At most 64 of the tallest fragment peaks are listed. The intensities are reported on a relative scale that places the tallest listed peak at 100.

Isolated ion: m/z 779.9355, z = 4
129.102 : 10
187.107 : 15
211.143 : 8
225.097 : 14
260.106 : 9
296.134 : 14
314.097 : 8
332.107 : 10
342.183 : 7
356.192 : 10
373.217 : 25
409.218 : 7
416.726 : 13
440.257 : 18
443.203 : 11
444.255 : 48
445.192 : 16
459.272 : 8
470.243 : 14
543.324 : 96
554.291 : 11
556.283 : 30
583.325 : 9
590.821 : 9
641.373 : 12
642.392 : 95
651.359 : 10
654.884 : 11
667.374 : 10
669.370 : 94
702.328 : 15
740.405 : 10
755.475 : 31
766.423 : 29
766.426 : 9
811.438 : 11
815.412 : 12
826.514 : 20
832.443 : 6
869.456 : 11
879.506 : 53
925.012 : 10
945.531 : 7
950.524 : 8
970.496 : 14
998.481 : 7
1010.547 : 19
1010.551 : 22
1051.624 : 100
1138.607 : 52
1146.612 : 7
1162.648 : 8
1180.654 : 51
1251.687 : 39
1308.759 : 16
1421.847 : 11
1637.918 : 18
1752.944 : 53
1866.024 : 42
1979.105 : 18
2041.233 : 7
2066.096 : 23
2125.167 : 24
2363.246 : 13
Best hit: SHAFLLPLMQLIDSEIKEPQAIVVAPTR - 0.99
Molecular formula: C142H234N36O40S
Matched intensity: 81%
Residues the ladder does not order: S1-H2, S14-E15, P19-Q20, P26-R28
Marked peaks:
373.217  y3
444.255  y4
543.324  y5
642.392  y6
755.475  y7
826.514  y8
1051.624  y10
1180.654  y11
1308.759  y12
654.884  y12++
1421.847  y13
1637.918  y15
1752.944  y16
1866.024  y17
1979.105  y18
225.097  b2
296.134  b3
443.203  b4
556.283  b5
669.370  b6
766.426  b7
879.506  b8
440.257  b8++
1010.551  b9
1138.607  b10
1251.687  b11
740.405  b13++
2066.096  b18
356.192  y3-NH3
1162.648  y11-H2O
925.012  y17-NH3++
651.359  b6-H2O
641.373  a6
211.143  internal LP
260.106  internal MQ
314.097  internal DSE-H2O
332.107  internal DSE
342.183  internal PLM
445.192  internal IDSE
470.243  internal PLMQ
583.325  internal PLMQL

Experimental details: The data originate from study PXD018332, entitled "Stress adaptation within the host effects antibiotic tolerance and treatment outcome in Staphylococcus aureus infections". The sample material stems from Staphylococcus aureus. The study asks how host-mediated stress (acidic pH, neutrophils, murine abscesses) and antibiotic treatment promote antibiotic-tolerant persisters in Staphylococcus aureus. Proteomics of insoluble protein fractions was used to link protein aggregation with dormancy and regrowth. Conditions of this sample: extract: insoluble protein fraction, trypsin digest. For digestion, trypsin was used. The mass spectrometer was Q Exactive.